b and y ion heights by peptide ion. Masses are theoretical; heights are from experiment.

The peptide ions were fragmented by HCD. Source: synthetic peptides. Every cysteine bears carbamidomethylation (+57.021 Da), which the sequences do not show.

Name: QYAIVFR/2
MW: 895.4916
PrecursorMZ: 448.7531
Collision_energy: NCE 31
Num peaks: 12
175.119 47 y1+
267.674 1 y4++
292.129 8 b2+
303.192 1 y5++
322.187 37 y2+
363.166 5 b3+
421.256 100 y3+
476.250 1 b4+
534.340 41 y4+
605.377 100 y5+
722.387 1 b6+
768.440 13 y6+

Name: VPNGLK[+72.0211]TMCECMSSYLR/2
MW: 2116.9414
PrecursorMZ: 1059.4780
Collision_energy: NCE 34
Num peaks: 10
175.119 100 y1+
197.128 41 b2+
288.203 30 y2+
311.171 18 b3+
368.193 45 b4+
481.277 40 b5+
538.298 23 y4+
625.330 31 y5+
756.371 17 y6+
1921.828 41 y15+

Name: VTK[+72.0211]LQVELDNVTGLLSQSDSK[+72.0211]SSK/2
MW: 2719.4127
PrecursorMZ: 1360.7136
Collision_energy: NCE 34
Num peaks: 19
147.113 10 y1+
234.145 9 y2+
321.177 33 y3+
401.239 45 b3+
514.324 30 b4+
521.293 25 y4+
608.325 47 y5+
642.382 26 b5+
723.352 18 y6+
741.451 19 b6+
810.384 58 y7+
938.443 24 y8+
1025.475 100 y9+
1138.559 51 y10+
1251.643 15 y11+
1308.664 61 y12+
1409.712 72 y13+
1508.780 15 y14+
1622.823 21 y15+